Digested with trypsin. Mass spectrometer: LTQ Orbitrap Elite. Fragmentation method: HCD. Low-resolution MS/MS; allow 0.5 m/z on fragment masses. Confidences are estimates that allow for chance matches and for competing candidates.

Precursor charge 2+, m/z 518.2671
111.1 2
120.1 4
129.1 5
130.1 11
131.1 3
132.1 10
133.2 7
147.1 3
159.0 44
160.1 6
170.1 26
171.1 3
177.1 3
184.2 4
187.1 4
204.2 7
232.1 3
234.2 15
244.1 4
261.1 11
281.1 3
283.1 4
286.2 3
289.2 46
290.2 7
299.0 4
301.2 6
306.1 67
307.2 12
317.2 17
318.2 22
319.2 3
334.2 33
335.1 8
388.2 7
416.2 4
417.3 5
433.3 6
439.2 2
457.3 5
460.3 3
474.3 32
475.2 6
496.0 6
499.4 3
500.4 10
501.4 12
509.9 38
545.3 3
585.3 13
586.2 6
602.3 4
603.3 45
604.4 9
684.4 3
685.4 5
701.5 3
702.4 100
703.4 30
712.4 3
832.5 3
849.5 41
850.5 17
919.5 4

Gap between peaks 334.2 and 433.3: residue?
The peaks are 99.1 apart, matching valine (V) with residue mass 99.1.

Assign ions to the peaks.
y1 +K = 147.1, y2 +G = 204.2, y3 +N = 318.2, y4 +V = 417.3, y5 +G = 474.3, y6 +E = 603.3, y7 +V = 702.4, y8 +F = 849.5, b2 +WF = 334.2, b3 +V = 433.3, y1-H2O = 129.1, y1-NH3 = 130.1, y2-NH3 = 187.1, y3-NH3 = 301.2, y5-NH3 = 457.3, y6-H2O = 585.3, y7-H2O = 684.4, y7-NH3 = 685.4, b2-NH3 = 317.2, a2 = 306.1, imm. F = 120.1, y5 13C = 475.2, y6-H2O 13C = 586.2, y6 13C = 604.4, y7 13C = 703.4, y8 13C = 850.5

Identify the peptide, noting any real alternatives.
- WFVEGVNGK | 95%